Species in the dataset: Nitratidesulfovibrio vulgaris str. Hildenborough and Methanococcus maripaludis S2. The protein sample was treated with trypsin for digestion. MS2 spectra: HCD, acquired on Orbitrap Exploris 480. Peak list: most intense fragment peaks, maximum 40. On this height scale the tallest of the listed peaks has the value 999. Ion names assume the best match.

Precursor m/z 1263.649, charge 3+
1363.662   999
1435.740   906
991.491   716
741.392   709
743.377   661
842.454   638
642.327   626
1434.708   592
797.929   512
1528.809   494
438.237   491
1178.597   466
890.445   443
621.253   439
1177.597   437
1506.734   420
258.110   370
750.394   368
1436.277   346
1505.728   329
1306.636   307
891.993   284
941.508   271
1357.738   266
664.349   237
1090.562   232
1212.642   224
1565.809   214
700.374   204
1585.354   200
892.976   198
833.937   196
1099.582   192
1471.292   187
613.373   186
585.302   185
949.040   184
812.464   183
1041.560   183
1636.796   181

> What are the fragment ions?
1363.662 [y(13)]; 991.491 [y(9)]; 741.392 [b(16)-H2O++]; 743.377 [y(7)]; 842.454 [b(18)++]; 642.327 [y(6)]; 1434.708 [y(14)]; 797.929 [b(17)-H2O++]; 438.237 [y(4)]; 1178.597 [y(11) isotope]; 890.445 [y(8)]; 1177.597 [y(11)]; 1506.734 [y(15) isotope]; 258.110 [int(ADA)]; 750.394 [b(16)++]; 1505.728 [y(15)]; 1306.636 [y(12)]; 891.993 [b(19)++]; 941.508 [b(10)]; 664.349 [b(14)++]; 1090.562 [y(10)]; 1565.809 [b(33)-NH3++]; 833.937 [b(18)-NH3++]; 1099.582 [b(12)]; 613.373 [b(7)]; 585.302 [y(5)]; 812.464 [b(9)]; 1041.560 [b(22)++]; 1636.796 [y(16)]

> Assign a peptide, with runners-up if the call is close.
{"AGLATKAQAESALDATIAVLADAMAAGESVTFTGFGSFK": 0.99}

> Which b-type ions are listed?
b7, b9, b10, b12, b14, b16, b18, b19 and b22.

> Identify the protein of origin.
DNA-binding protein HU (hup-2, Q72E15, Nitratidesulfovibrio vulgaris), residues 14 to 52.

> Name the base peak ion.
m/z 1363.662, ion y(13), the last 13 residues (GESVTFTGFGSFK), charge 1+.

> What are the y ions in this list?
y4, y5, y6, y7, y8, y9, y10, y11, y12, y13, y14, y15 and y16.